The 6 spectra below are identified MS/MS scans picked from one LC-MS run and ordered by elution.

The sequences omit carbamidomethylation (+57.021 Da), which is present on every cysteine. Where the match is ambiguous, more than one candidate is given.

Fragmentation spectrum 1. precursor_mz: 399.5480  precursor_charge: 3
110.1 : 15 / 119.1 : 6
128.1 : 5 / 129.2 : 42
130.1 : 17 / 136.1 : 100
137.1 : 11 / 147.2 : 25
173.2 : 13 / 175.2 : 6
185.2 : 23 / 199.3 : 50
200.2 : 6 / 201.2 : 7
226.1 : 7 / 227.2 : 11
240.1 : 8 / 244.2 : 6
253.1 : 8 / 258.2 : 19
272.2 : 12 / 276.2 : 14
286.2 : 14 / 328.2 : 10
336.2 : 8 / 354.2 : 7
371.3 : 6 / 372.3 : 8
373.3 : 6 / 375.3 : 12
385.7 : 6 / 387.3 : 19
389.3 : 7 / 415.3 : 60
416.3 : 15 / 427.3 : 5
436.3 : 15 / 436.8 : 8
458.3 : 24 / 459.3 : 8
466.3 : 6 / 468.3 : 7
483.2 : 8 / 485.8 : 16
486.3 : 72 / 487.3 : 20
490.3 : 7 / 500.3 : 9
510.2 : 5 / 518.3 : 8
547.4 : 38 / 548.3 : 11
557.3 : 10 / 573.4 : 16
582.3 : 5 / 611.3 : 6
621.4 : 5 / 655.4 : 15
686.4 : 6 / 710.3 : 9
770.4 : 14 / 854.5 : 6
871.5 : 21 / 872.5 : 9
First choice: IIVTDHEQNK (99%)
Mods: none
Calculated monoisotopic mass: 1195.6197 Da
Share of listed intensity explained: 31%
Protein match: Uncharacterized protein (Nmar_1462, A9A3U6)
Order not shown by the fragments: Q8-N9
Peaks accounted for:
  147.2 y1
  389.3 y3
  518.3 y4
  655.4 y5
  328.2 y5²⁺
  770.4 y6
  385.7 y6²⁺
  871.5 y7
  436.3 y7²⁺
  485.8 y8²⁺
  227.2 b2
  129.2 y1-H2O
  244.2 y2-NH3
  371.3 y3-H2O
  372.3 y3-NH3
  500.3 y4-H2O
  854.5 y7-NH3
  199.3 a2
  110.1 imm. H
  872.5 y7 M+1

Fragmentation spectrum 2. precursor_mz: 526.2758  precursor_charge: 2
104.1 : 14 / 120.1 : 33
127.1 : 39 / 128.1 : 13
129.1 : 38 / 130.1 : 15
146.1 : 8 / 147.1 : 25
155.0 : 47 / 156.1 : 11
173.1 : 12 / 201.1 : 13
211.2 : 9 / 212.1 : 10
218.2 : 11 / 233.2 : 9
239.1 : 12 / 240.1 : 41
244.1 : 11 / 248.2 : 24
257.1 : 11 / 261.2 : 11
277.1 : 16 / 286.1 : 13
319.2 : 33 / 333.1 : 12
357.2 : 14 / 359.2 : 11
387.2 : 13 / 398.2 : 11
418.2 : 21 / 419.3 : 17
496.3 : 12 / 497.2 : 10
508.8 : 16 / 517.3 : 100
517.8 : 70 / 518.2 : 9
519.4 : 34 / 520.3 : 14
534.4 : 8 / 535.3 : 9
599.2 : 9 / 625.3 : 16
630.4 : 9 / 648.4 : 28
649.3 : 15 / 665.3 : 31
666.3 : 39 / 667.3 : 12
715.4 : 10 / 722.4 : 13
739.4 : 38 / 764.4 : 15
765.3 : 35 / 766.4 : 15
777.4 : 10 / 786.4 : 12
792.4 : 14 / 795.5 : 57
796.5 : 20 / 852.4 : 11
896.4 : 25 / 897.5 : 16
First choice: QQFETVATK (99%)
Mods: none
Calculated monoisotopic mass: 1050.5346 Da
Share of listed intensity explained: 44%
Protein match: Chemotaxis protein (Nmar_0445, A9A5E2)
Order not shown by the fragments: none
Peaks accounted for:
  147.1 y1
  248.2 y2
  319.2 y3
  418.2 y4
  519.4 y5
  648.4 y6
  795.5 y7
  398.2 y7²⁺
  257.1 b2
  129.1 y1-H2O
  630.4 y6-H2O
  777.4 y7-H2O
  239.1 b2-H2O
  240.1 b2-NH3
  387.2 b3-NH3
  715.4 b6-H2O
  786.4 b7-H2O
  517.3 parent-H2O²⁺
  120.1 imm. F
  520.3 y5 M+1
  649.3 y6 M+1
  796.5 y7 M+1

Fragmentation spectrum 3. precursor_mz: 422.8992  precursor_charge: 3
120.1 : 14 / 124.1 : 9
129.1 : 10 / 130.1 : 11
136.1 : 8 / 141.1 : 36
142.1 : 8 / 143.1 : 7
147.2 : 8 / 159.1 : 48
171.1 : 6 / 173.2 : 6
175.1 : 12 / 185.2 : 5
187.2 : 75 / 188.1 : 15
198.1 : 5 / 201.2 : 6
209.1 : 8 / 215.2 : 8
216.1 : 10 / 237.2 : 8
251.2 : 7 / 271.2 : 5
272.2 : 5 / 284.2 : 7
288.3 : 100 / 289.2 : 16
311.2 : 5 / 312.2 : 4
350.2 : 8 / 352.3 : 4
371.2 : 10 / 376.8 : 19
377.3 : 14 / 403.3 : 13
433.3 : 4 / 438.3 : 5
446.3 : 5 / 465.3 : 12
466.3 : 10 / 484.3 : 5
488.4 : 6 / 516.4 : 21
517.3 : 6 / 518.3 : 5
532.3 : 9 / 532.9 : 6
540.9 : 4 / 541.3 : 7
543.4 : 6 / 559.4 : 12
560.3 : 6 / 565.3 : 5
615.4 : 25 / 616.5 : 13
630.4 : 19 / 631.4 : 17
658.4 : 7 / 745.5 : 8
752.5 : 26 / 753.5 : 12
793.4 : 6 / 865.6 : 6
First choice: GENTLHVIDLR (99%)
Mods: none
Calculated monoisotopic mass: 1265.6728 Da
Share of listed intensity explained: 44%
Protein match: KH type 1 domain protein (Nmar_1409, A9A3P3)
Order not shown by the fragments: G1-E2, N3-T4
Peaks accounted for:
  175.1 y1
  288.3 y2
  403.3 y3
  516.4 y4
  615.4 y5
  752.5 y6
  865.6 y7
  540.9 y9²⁺
  187.2 b2
  271.2 y2-NH3
  284.2 b3-NH3
  159.1 a2
  517.3 y4 M+1
  753.5 y6 M+1

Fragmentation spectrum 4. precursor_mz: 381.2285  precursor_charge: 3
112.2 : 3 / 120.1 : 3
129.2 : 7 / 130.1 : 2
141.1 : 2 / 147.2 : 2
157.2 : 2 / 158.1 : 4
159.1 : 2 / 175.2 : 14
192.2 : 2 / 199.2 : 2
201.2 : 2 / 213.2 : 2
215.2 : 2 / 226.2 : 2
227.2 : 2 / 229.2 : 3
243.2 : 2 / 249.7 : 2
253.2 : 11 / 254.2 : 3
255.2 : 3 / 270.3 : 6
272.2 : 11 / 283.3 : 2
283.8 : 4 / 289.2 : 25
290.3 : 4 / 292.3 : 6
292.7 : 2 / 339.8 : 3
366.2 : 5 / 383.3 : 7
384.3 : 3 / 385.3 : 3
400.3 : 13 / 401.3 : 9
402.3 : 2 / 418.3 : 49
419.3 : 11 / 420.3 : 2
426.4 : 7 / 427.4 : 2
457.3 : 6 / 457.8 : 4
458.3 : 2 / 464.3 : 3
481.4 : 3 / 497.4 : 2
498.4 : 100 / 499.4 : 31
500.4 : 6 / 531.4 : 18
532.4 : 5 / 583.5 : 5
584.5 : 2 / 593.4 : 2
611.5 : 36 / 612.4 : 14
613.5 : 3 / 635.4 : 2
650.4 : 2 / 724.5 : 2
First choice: LRLDLLENR (99%)
Mods: none
Calculated monoisotopic mass: 1140.6615 Da
Share of listed intensity explained: 72%
Protein match: Uncharacterized protein (Nmar_0999, A9A3G3)
Order not shown by the fragments: L1-R2
Peaks accounted for:
  175.2 y1
  289.2 y2
  418.3 y3
  531.4 y4
  270.3 b2
  383.3 b3
  498.4 b4
  611.5 b5
  724.5 b6
  157.2 y1-H2O
  158.1 y1-NH3
  272.2 y2-NH3
  400.3 y3-H2O
  253.2 b2-NH3
  419.3 y3 M+1
  499.4 b4 M+1
  532.4 y4 M+1
  612.4 b5 M+1

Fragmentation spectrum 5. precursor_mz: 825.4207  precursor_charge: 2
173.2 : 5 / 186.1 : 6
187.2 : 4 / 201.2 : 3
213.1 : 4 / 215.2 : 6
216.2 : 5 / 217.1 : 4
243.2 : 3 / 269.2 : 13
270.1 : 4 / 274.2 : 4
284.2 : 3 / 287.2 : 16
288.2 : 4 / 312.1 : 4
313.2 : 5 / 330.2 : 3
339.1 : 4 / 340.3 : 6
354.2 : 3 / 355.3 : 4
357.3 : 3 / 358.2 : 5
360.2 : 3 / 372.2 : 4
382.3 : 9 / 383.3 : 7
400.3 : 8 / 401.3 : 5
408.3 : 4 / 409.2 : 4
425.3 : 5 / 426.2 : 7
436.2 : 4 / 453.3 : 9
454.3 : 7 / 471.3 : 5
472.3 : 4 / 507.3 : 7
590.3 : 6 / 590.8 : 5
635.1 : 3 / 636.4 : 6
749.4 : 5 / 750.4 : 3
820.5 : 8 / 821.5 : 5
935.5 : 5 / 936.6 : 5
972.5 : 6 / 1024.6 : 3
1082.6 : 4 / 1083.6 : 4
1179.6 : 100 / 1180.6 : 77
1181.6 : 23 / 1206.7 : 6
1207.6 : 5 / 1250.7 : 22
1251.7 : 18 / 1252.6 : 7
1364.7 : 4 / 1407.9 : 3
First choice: ANTLAPFDALEAFNR (99%)
Mods: none
Calculated monoisotopic mass: 1648.8209 Da
Share of listed intensity explained: 62%
Protein match: Glutamate--tRNA ligase (gltX, A9A423)
Order not shown by the fragments: A1-N2, F13-R15
Peaks accounted for:
  436.2 y3
  507.3 y4
  636.4 y5
  749.4 y6
  820.5 y7
  935.5 y8
  1082.6 y9
  1179.6 y10
  590.3 y10²⁺
  1250.7 y11
  186.1 b2
  287.2 b3
  400.3 b4
  471.3 b5
  269.2 b3-H2O
  382.3 b4-H2O
  453.3 b5-H2O
  372.2 a4
  821.5 y7 M+1
  1180.6 y10 M+1
  1251.7 y11 M+1

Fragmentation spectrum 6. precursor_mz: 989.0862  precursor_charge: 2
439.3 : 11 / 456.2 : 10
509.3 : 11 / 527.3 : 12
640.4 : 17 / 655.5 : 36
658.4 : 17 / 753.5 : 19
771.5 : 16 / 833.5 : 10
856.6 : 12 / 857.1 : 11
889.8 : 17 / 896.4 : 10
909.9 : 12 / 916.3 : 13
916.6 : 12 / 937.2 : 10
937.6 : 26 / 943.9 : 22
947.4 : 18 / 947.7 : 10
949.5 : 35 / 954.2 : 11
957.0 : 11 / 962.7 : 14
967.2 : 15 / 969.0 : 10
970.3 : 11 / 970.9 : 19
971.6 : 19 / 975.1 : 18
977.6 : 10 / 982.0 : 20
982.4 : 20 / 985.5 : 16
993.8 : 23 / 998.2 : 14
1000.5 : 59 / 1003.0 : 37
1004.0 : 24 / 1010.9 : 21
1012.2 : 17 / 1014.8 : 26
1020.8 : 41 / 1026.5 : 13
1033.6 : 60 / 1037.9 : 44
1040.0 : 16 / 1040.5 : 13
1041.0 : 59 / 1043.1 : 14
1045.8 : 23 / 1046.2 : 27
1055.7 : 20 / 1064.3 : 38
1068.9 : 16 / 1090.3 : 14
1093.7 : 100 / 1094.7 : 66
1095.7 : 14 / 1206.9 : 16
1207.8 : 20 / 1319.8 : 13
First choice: LSLDASALIPEVLPLLANK (90%)
Mods: none
Calculated monoisotopic mass: 1976.1558 Da
Share of listed intensity explained: 21%
Protein match: ADP-dependent (S)-NAD(P)H-hydrate dehydratase (nnrD, A9A498)
Order not shown by the fragments: L1-A7, P10-L13, P14-K19
Peaks accounted for:
  655.5 y6
  1093.7 y10
  1206.9 y11
  1319.8 y12
  658.4 b7
  771.5 b8
  640.4 b7-H2O
  753.5 b8-H2O
  1094.7 y10 M+1

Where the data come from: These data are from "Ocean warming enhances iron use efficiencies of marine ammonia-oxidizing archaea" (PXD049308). Taxon: Nitrosopumilus maritimus SCM1. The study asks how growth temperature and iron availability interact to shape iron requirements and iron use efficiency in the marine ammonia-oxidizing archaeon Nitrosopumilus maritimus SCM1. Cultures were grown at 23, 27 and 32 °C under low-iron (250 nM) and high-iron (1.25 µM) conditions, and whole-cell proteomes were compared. Experimental condition: strain: SCM1; material: whole cells; medium: trace metal clean medium with 1 mM ammonia. Peptides were produced with trypsin as the protease. Mass spectrometer used: Orbitrap Fusion. Fragment masses are of low resolution, good to about 0.5 m/z.